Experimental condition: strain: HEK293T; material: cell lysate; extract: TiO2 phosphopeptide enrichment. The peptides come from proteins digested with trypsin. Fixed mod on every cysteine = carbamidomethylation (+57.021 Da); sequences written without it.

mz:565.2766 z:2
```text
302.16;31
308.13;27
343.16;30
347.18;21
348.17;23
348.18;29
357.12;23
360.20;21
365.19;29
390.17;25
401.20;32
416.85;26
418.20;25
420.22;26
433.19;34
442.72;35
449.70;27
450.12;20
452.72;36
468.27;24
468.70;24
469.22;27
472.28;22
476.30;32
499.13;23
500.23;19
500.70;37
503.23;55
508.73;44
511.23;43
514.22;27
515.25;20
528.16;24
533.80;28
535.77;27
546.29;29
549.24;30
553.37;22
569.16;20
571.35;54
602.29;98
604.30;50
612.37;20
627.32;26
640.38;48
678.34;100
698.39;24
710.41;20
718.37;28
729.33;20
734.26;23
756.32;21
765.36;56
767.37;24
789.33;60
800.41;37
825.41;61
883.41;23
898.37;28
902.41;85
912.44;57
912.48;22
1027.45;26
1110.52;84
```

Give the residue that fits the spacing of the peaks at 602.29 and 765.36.
The match is tyrosine (Y): gap 163.07, residue mass 163.06.

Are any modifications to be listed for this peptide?
Yes, modified as follows: phosphorylation on Y7.

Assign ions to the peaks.
503.23 y3 +LY(+79.97)K | 602.29 y4 +V | 765.36 y5 +Y | 902.41 y6 +H | 508.73 y7++ +N | 365.19 b3 +LNH | 627.32 b5 +YV | 347.18 b3-H2O | 348.17 b3-NH3 | 511.23 b4-NH3

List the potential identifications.
* LNHYVLY(+79.97)K, 0.99

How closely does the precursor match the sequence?
We calculate m/z 565.2757, so the error is +1.5 ppm.

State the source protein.
26S proteasome non-ATPase regulatory subunit 3 (PSMD3, O43242), residues 108 to 115.